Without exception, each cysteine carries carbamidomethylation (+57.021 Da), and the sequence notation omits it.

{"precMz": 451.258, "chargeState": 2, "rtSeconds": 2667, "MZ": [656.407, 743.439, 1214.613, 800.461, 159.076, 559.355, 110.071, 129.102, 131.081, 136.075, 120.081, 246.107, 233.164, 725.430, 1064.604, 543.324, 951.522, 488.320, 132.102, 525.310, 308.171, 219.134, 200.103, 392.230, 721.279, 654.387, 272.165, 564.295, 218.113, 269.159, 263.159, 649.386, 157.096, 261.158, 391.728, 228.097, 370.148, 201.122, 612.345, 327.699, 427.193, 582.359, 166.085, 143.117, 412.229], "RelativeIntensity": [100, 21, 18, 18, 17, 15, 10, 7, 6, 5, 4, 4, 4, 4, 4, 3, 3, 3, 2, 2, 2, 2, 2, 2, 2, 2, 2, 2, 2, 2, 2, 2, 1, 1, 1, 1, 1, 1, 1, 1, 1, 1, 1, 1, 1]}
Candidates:
1. TGSPARLSL (confidence 0.98)
Bonds covered: 7 of 8; Source protein: Voltage-gated potassium channel subunit beta-2 (KCNAB2, Q13303); Position in protein: 7-15
Ion assignments: a2+ at 131.081, y1+ at 132.102, b2+ at 159.076, y2-H2O+ at 201.122, a3+ at 218.113, y2+ at 219.134, b3-H2O+ at 228.097, b3+ at 246.107, y8-H2O++ at 391.728, internal-SPAR at 412.229, y4+ at 488.320, internal-PARLS at 525.310, y5+ at 559.355, y6+ at 656.407, y7-H2O+ at 725.430, y7+ at 743.439, y8+ at 800.461

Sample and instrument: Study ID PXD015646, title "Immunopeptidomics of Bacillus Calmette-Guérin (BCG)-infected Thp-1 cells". Recorded for this sample: organism: Homo sapiens infected with Mycobacterium bovis BCG; strain: THP-1; material: macrophage-like cells (PMA-differentiated); treatment: infection with BCG-GFP; extract: HLA class I-bound peptides (W6/32 immunoprecipitation); fraction: pooled even HPLC fractions. No enzymatic digestion preceded the measurement of these peptides. The mass spectrometer was Orbitrap Fusion Lumos.